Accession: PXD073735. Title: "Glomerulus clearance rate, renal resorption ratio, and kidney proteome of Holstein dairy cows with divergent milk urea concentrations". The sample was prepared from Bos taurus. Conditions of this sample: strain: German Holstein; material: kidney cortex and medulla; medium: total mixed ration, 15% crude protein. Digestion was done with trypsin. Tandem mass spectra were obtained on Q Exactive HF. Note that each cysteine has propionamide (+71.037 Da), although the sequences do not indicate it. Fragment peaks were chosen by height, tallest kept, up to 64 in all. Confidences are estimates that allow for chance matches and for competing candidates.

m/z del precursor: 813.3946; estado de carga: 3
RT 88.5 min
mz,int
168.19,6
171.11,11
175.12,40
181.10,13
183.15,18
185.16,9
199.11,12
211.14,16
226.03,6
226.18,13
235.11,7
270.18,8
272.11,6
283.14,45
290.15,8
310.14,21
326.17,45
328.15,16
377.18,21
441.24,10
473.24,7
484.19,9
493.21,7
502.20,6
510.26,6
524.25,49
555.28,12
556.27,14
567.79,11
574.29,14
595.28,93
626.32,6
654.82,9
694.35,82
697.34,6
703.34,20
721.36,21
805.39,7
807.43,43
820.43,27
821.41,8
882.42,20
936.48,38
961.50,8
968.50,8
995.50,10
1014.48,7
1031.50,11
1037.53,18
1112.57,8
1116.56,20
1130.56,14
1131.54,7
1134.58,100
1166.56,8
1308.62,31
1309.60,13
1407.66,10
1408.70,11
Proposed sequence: FYPLDFTFVCPTEIVAFSDR
Estimated confidence: almost certain
Modifications: only the fixed ones; Calculated mass: 2437.1664 Da; Precursor mass error: -1.8 ppm; Bond coverage: 11 of 19; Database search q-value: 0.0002; Protein match: Peroxiredoxin-2 (PRDX2, Q9BGI3); Position in protein: 43-62; Organism: Bos taurus
Peak assignments: 175.12: y1, 290.15: y2, 377.18: y3, 524.25: y4, 595.28: y5, 694.35: y6, 807.43: y7, 936.48: y8, 1037.53: y9, 1134.58: y10, 567.79: y10 2+, 1308.62: y11, 654.82: y11 2+, 1130.56: b9, 510.26: y9-H2O 2+, 1116.56: y10-H2O, 283.14: a2, 171.11: internal-VA, 181.10: internal-PT-H2O, 183.15: internal-PL-CO, 199.11: internal-PT, 211.14: internal-PL, 235.11: internal-FS, 272.11: internal-CP, 310.14: internal-PTE-H2O, 326.17: internal-PLD, 328.15: internal-PTE, 441.24: internal-PTEI, 473.24: internal-PLDF, 574.29: internal-PLDFT, 721.36: internal-PLDFTF